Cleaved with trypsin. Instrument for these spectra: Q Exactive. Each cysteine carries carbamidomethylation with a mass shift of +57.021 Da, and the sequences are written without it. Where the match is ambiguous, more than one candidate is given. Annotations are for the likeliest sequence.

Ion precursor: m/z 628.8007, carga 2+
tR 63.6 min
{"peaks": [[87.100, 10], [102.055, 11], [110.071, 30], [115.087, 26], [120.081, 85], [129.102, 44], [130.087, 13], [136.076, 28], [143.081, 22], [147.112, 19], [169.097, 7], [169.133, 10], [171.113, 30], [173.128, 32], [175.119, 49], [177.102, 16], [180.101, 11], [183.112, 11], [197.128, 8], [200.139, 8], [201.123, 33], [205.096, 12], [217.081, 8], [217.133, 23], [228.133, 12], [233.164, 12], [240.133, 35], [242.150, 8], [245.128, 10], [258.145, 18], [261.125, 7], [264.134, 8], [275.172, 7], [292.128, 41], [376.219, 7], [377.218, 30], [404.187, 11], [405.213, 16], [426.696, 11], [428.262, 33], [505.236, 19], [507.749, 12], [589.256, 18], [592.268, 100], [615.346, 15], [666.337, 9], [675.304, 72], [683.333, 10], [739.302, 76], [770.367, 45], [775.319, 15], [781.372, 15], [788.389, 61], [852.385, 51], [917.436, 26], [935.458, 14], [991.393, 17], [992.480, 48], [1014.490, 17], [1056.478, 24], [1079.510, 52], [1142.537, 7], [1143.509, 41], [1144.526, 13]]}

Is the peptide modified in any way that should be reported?
Yes. Modification(s): oxidation on M6.

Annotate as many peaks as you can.
175.119 y1 +R, 404.187 y3 +ND, 505.236 y4 +T, 592.268 y5 +S, 739.302 y6 +M(ox), 852.385 y7 +L, 426.696 y7++, 1056.478 y9 +GF, 1143.509 y10 +S, 201.123 b2 +IS, 258.145 b3 +G, 405.213 b4 +F, 675.304 y6-CH4SO, 788.389 y7-CH4SO, 935.458 y8-CH4SO, 992.480 y9-CH4SO, 1079.510 y10-CH4SO, 183.112 b2-H2O, 240.133 b3-H2O, 173.128 a2, 377.218 a4, 292.128 int. SGF, 120.081 F immonium

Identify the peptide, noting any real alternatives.
ISGFLM(ox)STNDR (0.99)

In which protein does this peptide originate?
PrlC (MEDL_1095, A0A8S3PS05), residues 207 to 217 (other genes whose proteins hold it: 1).

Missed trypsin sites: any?
None.